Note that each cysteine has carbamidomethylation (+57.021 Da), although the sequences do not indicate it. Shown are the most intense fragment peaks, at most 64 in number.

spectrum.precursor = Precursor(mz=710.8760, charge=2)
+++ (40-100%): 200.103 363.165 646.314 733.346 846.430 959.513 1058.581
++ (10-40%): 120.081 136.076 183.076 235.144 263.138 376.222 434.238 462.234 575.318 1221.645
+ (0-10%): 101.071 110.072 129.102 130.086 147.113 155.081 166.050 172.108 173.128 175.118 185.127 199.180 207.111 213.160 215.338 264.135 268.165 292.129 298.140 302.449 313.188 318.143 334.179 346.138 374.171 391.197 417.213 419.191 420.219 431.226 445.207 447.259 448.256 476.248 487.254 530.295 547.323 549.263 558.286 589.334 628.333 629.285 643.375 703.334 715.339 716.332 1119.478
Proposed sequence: AQYVLISPEASSR
Probability: 0.99
Could also be: none
PTMs: none; Chemical formula: C62H101N17O21; Theoretical neutral mass: 1419.7358 Da; Precursor error: +1.2 ppm; Source protein: Phosphatidylinositol-glycan-specific phospholipase D (GPLD1, P80108); Residues: 787-799; Residues whose order the peaks leave open: A1-Q2, A10-S12
Peak annotations: 175.118 y1 | 420.219 y4 | 549.263 y5 | 646.314 y6 | 733.346 y7 | 846.430 y8 | 959.513 y9 | 1058.581 y10 | 1221.645 y11 | 200.103 b2 | 363.165 b3 | 462.234 b4 | 575.318 b5 | 629.285 y6-NH3 | 715.339 y7-H2O | 183.076 b2-NH3 | 346.138 b3-NH3 | 445.207 b4-NH3 | 558.286 b5-NH3 | 172.108 a2 | 434.238 a4 | 547.323 a5 | 213.160 internal VL | 235.144 internal YV-CO | 263.138 internal YV | 264.135 internal QY-CO | 292.129 internal QY | 298.140 internal PEA | 376.222 internal YVL | 391.197 internal QYV | 101.071 immonium Q | 136.076 immonium Y

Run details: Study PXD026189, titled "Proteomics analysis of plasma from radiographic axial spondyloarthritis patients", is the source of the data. Source organism: Homo sapiens. Recorded for this sample: material: depleted plasma; treatment: adalimumab; clinical group: axial spondyloarthritis, non-responder. Digestion was done with trypsin. The instrument used was Q Exactive HF.